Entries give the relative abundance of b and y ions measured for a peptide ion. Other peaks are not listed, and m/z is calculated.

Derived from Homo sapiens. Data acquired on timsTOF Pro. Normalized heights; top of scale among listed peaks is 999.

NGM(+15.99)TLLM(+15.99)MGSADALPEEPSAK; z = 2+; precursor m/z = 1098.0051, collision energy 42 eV
402.235	492	y4+
420.155	226	b4+
533.239	261	b5+
757.373	999	y7+
1056.521	286	y10+

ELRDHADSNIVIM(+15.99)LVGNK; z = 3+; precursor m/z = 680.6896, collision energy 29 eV
318.177	715	y3+
419.196	847	b7++
519.734	999	b9++
530.330	780	y5+
576.276	807	b10++
625.810	536	b11++
677.365	562	y6+
682.352	979	b12++
755.870	556	b13++
790.449	351	y7+
861.946	450	b15++
889.518	999	y8+
1038.460	966	b9+
1203.677	615	y11+

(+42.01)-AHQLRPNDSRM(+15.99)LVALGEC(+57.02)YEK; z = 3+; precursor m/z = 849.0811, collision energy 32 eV
485.221	542	y8++
682.828	999	b11++
785.313	787	y6+
786.381	622	y13++
788.904	688	b13++
880.965	483	b15++
900.916	873	y15++
969.435	529	y8+
974.480	132	b8+

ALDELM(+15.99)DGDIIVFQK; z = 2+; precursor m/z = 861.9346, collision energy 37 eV
275.171	276	y2+
300.155	999	b3+
422.240	470	y3+
429.198	676	b4+
521.308	488	y4+
747.476	317	y6+
804.344	452	b7+
861.366	670	b8+
862.503	282	y7+
1034.552	829	y9+
1089.477	306	b10+
1181.587	306	y10+

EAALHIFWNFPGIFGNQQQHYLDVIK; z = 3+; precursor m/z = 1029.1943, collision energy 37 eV
272.124	711	b3+
522.267	717	b5+
541.775	319	b9++
635.351	368	b6+
636.341	999	y10++
782.420	306	b7+
822.422	638	b14++
928.986	686	y16++
1015.557	294	y8+
1082.542	215	b9+
1143.616	349	y9+
1226.116	386	y20++
1229.610	251	b10+
1442.739	306	y12+

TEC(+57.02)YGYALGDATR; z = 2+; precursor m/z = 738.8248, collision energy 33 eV
231.098	413	b2+
276.167	180	y2+
347.204	141	y3+
391.128	133	b3+
462.231	292	y4+
519.252	999	y5+
554.192	259	b4+
611.213	192	b5+
632.336	516	y6+
703.373	345	y7+
774.276	250	b6+
845.313	218	b7+
866.437	212	y8+
923.458	457	y9+
958.398	168	b8+
1015.419	62	b9+
1086.521	59	y10+
1246.552	197	y11+

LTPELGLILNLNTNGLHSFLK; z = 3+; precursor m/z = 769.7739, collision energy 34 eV
260.197	801	y2+
494.297	556	y4+
631.356	594	y5+
735.907	877	y13++
792.449	999	y14++
877.502	207	y16++
915.505	528	y8+
934.044	716	y17++
1016.552	811	y9+

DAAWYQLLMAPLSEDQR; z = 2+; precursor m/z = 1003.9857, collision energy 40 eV
418.204	898	y3+
444.188	706	b4+
607.251	843	b5+
634.279	706	y5+
735.310	495	b6+
844.416	660	y7+
848.394	926	b7+
915.453	101	y8+
961.478	871	b8+
1046.494	467	y9+
1159.578	92	y10+
1163.555	641	b10+
1400.720	999	y12+

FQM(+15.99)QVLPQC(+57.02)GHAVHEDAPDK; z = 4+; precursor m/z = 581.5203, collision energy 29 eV
276.134	384	b2+
359.193	415	y3+
406.183	560	y7++
423.170	298	b3+
430.230	466	y4+
491.235	827	y9++
545.257	603	y5+
551.228	501	b4+
588.276	294	y11++
650.297	827	b5+
668.291	408	y12++
671.805	102	b11++
674.299	380	y6+
732.320	321	y13++
763.381	153	b6+
780.847	999	y14++
811.358	486	y7+
837.389	494	y15++
886.923	439	y16++
910.427	219	y8+
981.464	106	y9+
1024.470	415	y18++
1031.467	204	b18++
1175.544	180	y11+
1335.575	157	y12+

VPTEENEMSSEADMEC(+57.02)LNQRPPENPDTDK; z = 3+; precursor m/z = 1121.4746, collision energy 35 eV
298.176	572	b3+
427.219	999	b4+
556.261	745	b5+
670.304	726	b6+
689.310	699	y6+
972.433	836	y16++
1012.458	781	y9+
1129.986	281	y19++